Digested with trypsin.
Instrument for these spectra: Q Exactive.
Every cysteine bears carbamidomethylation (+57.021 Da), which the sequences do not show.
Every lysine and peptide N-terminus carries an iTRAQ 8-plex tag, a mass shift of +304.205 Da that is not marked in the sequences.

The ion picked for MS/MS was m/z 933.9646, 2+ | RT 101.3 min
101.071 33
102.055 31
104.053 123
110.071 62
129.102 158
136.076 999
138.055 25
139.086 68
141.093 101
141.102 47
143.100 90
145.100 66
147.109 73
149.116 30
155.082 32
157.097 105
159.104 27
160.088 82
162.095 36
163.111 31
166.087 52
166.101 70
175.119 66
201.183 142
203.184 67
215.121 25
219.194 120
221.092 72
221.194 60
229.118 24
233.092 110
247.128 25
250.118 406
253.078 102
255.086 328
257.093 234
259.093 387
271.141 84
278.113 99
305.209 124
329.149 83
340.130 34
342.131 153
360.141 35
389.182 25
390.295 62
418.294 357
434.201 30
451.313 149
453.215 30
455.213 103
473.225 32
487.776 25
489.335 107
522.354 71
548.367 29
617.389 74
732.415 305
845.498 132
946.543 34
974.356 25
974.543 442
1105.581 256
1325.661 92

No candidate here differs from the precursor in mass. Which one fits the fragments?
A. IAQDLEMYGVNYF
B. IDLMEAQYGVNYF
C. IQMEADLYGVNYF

Answer: A

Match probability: 0.99
Marked peaks: 166.087 y(1) | 329.149 y(2) | 418.294 b(1) | 489.335 b(2) | 617.389 b(3) | 732.415 b(4) | 845.498 b(5) | 974.543 b(6) | 1105.581 b(7) | 1325.661 b(9) | 390.295 a(1) | 946.543 a(6) | 129.102 internal-GV-CO | 157.097 internal-GV | 221.092 internal-YG | 229.118 internal-DL | 250.118 internal-NY-CO | 271.141 internal-GVN | 278.113 internal-NY | 434.201 internal-YGVN | 101.071 immonium Q | 102.055 immonium E | 104.053 immonium M | 136.076 immonium Y | 305.209 intact tag